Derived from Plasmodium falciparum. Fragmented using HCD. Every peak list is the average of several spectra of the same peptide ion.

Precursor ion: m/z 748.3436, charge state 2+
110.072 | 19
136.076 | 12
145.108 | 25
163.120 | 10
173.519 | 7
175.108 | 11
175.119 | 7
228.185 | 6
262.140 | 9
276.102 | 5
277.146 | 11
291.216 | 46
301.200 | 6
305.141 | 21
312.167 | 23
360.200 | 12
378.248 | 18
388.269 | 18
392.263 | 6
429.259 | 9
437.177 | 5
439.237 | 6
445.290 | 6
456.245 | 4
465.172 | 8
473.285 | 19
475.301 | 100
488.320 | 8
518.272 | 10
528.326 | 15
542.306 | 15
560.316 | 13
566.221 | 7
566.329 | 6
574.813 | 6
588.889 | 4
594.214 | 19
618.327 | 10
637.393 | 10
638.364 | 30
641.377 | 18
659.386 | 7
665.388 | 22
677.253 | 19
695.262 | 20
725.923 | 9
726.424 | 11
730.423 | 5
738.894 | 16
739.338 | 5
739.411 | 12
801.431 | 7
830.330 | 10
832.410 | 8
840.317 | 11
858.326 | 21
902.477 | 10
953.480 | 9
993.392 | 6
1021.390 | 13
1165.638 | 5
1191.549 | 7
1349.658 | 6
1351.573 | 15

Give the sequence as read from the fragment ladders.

Precursor at m/z 748.3436 and 2+, hence neutral mass 1494.673 Da.

y series, C-terminal residue first, counted from water plus a proton (19.018):
y1 291.216: +272.198 = K(+144.10)
y2 378.248: +87.032 = S
y3 475.301: +97.053 = P
y4 638.364: +163.063 = Y
y5 801.431: +163.067 = Y
y6 902.477: +101.046 = T
y8 1191.549: +289.072 = maybe C + W; order not shown
From: last y ion; to: whole peptide (MH+); difference: 304.13 = maybe C + G, after taking off the terminal +144.10; order not shown

b ladder, read from the N-terminal end, beginning with a proton (1.007):
b 305.141: +304.134 = maybe C + G, after taking off the terminal +144.10; order not shown
b 465.172: +160.031 = maybe C + G; order not shown
b 594.214: +129.042 = E
b 695.262: +101.048 = T
b 858.326: +163.064 = Y
b 1021.390: +163.064 = Y
From the final b ion to the whole peptide (MH+ minus water): 456.28 = a gap, not read here

Putting the steps together: [gap 304.134][gap 160.031]ETYYPSK(+144.10). This is not a full sequence.

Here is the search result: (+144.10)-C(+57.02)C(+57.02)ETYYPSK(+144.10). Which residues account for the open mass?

(+144.10)-C(+57.02) accounts for the 304.134 gap (calc. 304.133).
C(+57.02) accounts for the 160.031 gap (calc. 160.031).
Total: 1494.673 Da calculated, 1494.673 Da from the precursor.

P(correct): 99%
Identified fragments:
475.301: y3
291.216: y1
638.364: y4
145.108: intact tag
305.141: b1
858.326: b5
695.262: b4
594.214: b3
677.253: b4-H2O
378.248: y2
1021.390: b6
136.076: imm Y
840.317: b5-H2O
277.146: a1
902.477: y6
830.330: a5
465.172: b2
801.431: y5
1191.549: y8
566.221: a3
993.392: a6
437.177: a2
739.338: parent-H2O^2